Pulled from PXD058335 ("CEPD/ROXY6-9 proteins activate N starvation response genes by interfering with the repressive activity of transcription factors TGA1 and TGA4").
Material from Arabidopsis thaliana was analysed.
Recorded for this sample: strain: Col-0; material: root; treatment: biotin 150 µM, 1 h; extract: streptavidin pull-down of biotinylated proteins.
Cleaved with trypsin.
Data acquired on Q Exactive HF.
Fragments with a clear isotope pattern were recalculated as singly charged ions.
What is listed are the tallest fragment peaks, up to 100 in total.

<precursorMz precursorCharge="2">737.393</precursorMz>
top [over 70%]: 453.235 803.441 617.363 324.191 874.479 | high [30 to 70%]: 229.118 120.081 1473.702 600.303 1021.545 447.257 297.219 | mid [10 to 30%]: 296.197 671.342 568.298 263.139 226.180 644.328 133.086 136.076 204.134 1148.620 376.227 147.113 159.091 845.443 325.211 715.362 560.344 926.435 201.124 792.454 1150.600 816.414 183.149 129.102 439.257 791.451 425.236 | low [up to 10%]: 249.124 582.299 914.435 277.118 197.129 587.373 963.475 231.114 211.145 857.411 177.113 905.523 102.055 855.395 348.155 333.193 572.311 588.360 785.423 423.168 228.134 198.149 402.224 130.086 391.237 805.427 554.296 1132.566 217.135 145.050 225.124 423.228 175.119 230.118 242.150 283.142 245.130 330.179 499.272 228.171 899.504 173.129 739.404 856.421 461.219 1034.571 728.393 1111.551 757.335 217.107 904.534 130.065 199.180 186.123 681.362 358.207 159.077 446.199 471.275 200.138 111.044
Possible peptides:
1) (-17.03)-QLVEFAWGLAATGK [99%]
Modified residues: cyclisation to pyroglutamate on the N-terminus
Theoretical neutral mass: 1472.7664 Da
Matched intensity: 62%
Backbone bonds with an ion: 10 of 13
Annotation:
mz,ion
147.113,y1
204.134,y2
447.257,y5
560.344,y6
617.363,y7
803.441,y8
402.224,y8 2+
874.479,y9
1021.545,y10
1150.600,y11
225.124,b2
324.191,b3
453.235,b4
600.303,b5
671.342,b6
857.411,b7
914.435,b8
129.102,y1-H2O
130.086,y1-NH3
186.123,y2-H2O
358.207,y4-H2O
785.423,y8-H2O
582.299,b5-H2O
197.129,a2
296.197,a3
572.311,a5
728.393,precursor-H2O 2+
159.077,int(TG)
201.124,int(VE-CO)
229.118,int(VE)
242.150,int(GLA)
249.124,int(EF-CO)
277.118,int(EF)
348.155,int(EFA)
102.055,Imm-E
120.081,Imm-F
159.091,Imm-W